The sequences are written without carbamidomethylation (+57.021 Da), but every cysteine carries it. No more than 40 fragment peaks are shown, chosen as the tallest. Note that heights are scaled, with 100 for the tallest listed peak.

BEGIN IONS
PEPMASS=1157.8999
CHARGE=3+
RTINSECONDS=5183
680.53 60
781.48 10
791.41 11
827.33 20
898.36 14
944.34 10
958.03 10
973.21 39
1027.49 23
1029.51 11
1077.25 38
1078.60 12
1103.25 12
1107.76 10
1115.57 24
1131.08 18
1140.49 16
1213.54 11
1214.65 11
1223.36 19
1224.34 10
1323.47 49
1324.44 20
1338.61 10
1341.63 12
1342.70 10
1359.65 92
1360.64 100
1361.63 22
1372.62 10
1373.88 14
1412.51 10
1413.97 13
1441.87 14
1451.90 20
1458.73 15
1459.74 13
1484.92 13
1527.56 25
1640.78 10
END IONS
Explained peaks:
y12++: 680.53
b8: 827.33
b9: 898.36
b18++: 958.03
y17++: 973.21
b10: 1027.49
y30+++: 1077.25
y22++: 1223.36
y24++: 1323.47
y12-H2O: 1341.63
y12-H2O isotope: 1342.70
y12: 1359.65
y25++: 1372.62
b14: 1412.51
y13: 1458.73
y13 isotope: 1459.74
y27++: 1484.92
b15: 1527.56
b16: 1640.78
Suggested sequence: IESSSSHVAEGQTVDLNCVVPGQAHAQVTWHK, 0.90
Modifications: only the fixed ones
Molecular formula: C148H231N45O50S
Monoisotopic mass: 3470.6637 Da
Error: +4.1 ppm
Intensity explained: 56%
Precursor neutral mass: 3470.678 Da
Residues the ladder does not order: I1-E2, S6-H7, G11-V14, N17-C18, P21-K32

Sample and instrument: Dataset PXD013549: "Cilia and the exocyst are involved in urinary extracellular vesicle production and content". Sampled organism(s): Canis lupus familiaris. EVs from conditioned medium isolated by differential ultracentrifugation (143,000 x g); reduced, alkylated, trypsin-digested with deoxycholate, Strata-X cleanup; nano-LC C18 5–50% acetonitrile gradient on Orbitrap Elite. The sample: strain: MDCK; material: extracellular vesicles from conditioned medium; medium: MEM with 5% exosome-depleted FBS; extract: ultracentrifugation pellet, tryptic digest. Enzymatic digestion was performed using trypsin. Data acquired on LTQ Orbitrap Elite. Fragments were measured at unit resolution, so match them within 0.5 m/z.